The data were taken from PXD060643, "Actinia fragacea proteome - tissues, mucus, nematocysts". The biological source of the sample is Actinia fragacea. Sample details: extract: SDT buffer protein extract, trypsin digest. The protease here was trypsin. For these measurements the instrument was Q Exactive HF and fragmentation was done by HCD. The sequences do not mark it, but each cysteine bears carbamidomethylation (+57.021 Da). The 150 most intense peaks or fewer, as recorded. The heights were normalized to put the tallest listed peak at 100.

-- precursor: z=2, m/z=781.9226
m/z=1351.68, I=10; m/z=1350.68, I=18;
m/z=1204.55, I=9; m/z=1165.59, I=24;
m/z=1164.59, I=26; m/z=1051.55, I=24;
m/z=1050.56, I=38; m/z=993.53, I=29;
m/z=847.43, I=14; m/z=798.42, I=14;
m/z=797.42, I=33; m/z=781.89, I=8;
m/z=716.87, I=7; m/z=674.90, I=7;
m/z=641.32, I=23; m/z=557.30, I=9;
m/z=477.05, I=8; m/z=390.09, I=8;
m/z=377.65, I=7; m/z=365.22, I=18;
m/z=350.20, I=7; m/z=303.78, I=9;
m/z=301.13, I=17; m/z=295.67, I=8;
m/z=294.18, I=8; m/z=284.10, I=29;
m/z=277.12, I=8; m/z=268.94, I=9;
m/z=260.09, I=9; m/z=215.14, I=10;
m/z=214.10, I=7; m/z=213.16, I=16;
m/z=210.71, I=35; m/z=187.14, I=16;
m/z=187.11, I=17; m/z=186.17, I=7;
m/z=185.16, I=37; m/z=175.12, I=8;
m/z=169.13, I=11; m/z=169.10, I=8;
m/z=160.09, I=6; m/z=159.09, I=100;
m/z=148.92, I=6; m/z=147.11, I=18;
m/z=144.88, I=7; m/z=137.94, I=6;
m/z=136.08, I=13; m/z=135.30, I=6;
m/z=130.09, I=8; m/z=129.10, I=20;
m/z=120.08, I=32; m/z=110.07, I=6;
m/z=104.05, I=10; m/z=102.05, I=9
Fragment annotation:
  147.11 y1 +K
  365.22 y3 +FA
  641.32 y5 +FE
  797.42 y7 +GV
  993.53 y9 +PV
  1050.56 y10 +G
  1164.59 y11 +N
  1350.68 y12 +W
  213.16 b2 +IV
  129.10 y1-H2O
  130.09 y1-NH3
  716.87 y13-NH3^2
  185.16 a2
  277.12 int FE
  301.13 int WN
  102.05 Imm-E
  120.08 Imm-F
  159.09 Imm-W
  160.09 Imm-W 13C
  186.17 a2 13C
  798.42 y7 13C
  1051.55 y10 13C
  1165.59 y11 13C
  1351.68 y12 13C
Peptide: IVWNGPVGVFEFAK (prob. 0.99)
PTMs: none
Elemental formula: C77H111N17O18
Matched intensity: 63%
Bond coverage: 8 of 13
Source protein: Phosphoglycerate kinase (LOC116299999, A0A6P8IBD6)
Residues: 332-345
Order taken from the database: I1-V2, P6-V7, G8-V9, F10-E11, F12-A13